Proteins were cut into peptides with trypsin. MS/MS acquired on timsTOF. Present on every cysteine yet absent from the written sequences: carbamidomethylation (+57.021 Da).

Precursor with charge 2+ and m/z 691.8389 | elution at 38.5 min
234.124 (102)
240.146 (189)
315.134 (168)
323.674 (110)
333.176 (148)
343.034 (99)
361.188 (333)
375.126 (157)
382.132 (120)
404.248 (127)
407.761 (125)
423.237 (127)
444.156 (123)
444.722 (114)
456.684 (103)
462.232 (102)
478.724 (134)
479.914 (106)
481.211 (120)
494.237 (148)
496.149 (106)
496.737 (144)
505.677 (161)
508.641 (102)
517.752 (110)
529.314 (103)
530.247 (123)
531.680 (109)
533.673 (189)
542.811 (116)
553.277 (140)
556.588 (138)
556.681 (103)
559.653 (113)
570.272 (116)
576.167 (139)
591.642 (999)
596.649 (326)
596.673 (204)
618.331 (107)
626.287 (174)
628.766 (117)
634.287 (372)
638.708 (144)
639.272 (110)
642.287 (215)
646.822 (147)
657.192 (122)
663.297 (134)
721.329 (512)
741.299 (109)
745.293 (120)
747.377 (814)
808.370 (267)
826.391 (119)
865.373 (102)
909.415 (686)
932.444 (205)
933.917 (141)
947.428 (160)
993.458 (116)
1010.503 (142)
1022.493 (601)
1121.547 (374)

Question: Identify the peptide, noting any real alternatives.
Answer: NFVITSSDDGTVK
Chance of being right: 0.99

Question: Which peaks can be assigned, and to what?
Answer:
| m/z | ion |
|---|---|
| 234.124 | a2 |
| 361.188 | b3 |
| 404.248 | y4 |
| 721.329 | y7 |
| 808.370 | y8 |
| 909.415 | y9 |
| 1022.493 | y10 |
| 1121.547 | y11 |

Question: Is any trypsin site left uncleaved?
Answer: Missed cleavages: none.